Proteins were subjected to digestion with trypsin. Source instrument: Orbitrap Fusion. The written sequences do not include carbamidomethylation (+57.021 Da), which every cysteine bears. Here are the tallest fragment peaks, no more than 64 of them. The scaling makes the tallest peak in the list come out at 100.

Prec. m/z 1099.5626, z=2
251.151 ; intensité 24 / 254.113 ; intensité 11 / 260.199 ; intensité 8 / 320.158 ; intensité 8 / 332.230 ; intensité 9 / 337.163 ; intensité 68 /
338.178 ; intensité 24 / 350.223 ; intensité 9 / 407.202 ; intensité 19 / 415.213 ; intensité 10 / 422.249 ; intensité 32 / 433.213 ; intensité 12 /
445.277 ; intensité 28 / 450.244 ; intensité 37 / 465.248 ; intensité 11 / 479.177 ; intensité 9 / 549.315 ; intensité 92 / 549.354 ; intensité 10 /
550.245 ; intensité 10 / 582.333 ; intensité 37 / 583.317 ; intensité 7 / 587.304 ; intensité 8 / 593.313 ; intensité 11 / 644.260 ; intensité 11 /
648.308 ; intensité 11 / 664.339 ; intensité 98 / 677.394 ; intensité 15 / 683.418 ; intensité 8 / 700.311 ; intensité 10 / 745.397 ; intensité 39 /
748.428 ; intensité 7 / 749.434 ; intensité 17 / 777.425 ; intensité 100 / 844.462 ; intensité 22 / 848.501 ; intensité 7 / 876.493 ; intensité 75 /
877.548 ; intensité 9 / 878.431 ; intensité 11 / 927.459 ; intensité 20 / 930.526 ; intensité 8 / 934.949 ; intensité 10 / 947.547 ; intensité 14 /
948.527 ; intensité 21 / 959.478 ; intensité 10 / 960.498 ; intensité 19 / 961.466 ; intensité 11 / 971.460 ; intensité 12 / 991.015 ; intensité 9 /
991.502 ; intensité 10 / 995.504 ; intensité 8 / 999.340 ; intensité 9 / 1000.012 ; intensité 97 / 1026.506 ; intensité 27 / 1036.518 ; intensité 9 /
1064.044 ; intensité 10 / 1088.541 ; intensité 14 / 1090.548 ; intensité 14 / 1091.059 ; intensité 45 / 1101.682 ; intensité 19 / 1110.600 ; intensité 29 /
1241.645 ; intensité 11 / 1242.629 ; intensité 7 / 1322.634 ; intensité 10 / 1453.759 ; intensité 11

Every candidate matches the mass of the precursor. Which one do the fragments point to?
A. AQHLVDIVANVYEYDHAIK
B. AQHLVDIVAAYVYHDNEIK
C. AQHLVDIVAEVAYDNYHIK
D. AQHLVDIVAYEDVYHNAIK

It's D: AQHLVDIVAYEDVYHNAIK. The b and y ion matches total 13 for A, 12 for B, 12 for C and 20 for D.

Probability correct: 0.99
Peak labels: y2 = 260.20, y4 = 445.28, y5 = 582.33, y6 = 745.40, y7 = 844.46, y8 = 959.48, y9 = 1088.54, y11 = 1322.63, y17 2+ = 1000.01, y18 2+ = 1064.04, b3 = 337.16, b4 = 450.24, b5 = 549.32, b6 = 664.34, b7 = 777.43, b8 = 876.49, b9 = 947.55, b10 = 1110.60, b13 = 1453.76, b18 2+ = 1026.51, y17-H2O 2+ = 991.02, y17-NH3 2+ = 991.50, b4-NH3 = 433.21, b17-NH3 2+ = 961.47, a4 = 422.25, a7 = 749.43, a8 = 848.50, prec-H2O 2+ = 1090.55, prec-NH3 2+ = 1091.06, int(HL) = 251.15, int(HLVD) = 465.25, int(AYED) = 479.18